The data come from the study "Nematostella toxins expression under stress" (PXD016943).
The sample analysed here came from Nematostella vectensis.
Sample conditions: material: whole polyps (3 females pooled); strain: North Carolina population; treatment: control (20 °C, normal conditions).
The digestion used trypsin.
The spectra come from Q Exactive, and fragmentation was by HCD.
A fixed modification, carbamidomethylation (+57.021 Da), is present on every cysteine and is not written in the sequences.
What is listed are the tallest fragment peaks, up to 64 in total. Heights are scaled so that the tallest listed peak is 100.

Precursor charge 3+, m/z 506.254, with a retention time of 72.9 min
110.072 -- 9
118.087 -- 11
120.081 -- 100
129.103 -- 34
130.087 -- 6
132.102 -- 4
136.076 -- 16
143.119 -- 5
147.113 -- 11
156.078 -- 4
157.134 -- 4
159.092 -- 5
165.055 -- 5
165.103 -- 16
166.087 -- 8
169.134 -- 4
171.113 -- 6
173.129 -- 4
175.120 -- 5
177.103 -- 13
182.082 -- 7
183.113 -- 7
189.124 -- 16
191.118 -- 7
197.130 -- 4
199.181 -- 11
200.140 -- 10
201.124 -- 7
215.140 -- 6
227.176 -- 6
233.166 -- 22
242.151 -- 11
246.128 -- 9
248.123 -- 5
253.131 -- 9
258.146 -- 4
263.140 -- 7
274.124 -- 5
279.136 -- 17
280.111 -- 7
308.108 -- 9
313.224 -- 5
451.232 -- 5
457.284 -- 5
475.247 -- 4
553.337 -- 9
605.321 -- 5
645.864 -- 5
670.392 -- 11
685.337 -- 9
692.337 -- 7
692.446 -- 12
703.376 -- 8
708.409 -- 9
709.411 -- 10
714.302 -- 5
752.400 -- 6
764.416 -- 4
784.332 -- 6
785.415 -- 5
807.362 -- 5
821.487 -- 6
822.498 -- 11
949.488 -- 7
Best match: FCFIKEDSTIEK (very likely)
Backbone bonds with an ion: 5 of 11
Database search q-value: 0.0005
Organism: Nematostella vectensis
Order not fixed by the main ion series: F3-I4, K5-E6, D7-E11
Matched peaks:
m/z 120.081: imm F
m/z 129.103: y1-H2O
m/z 130.087: y1-NH3
m/z 147.113: y1
m/z 258.146: y2-H2O
m/z 280.111: a2
m/z 308.108: b2
m/z 475.247: y8 2+
m/z 605.321: y10 2+
m/z 685.337: y11 2+
m/z 692.337: y6
m/z 949.488: y8